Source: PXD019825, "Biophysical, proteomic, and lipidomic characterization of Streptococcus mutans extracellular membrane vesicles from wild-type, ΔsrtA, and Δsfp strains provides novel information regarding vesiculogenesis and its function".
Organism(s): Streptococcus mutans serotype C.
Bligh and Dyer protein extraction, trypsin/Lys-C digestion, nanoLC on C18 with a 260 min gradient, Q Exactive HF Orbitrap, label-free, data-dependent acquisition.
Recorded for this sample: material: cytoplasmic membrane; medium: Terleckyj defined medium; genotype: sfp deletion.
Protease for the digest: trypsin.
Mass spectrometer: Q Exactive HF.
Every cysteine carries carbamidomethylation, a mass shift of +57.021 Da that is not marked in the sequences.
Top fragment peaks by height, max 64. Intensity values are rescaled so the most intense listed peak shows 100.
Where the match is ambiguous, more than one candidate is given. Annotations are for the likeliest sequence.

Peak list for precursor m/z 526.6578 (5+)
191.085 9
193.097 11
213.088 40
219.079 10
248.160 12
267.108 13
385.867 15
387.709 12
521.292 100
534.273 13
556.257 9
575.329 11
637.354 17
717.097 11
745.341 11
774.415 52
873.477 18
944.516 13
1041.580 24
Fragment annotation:
191.085,a2
213.088,int PD
219.079,b2
248.160,y2
267.108,int EH
387.709,y6^2
521.292,y9^2
637.354,y5
774.415,y6
873.477,y7
944.516,y8
1041.580,y9
Ranked matches:
#1 M[Oxidation]AETALKEHGYEPDPAVHEIFTK [strong, 90%]
Modifications: oxidation on M1; Chemical formula: C117H177N29O38S; Precursor error: -0.1 ppm; Share of listed intensity explained: 80%; Backbone bonds with an ion: 7 of 22; Protein: Formate acetyltransferase (pfl, Q59934); Residues: 118-140; Protein's organism: Streptococcus mutans; Precursor neutral mass: 2628.253 Da; Residues the ladder does not order: M1-A2, E3-D14, E19-F21, T22-K23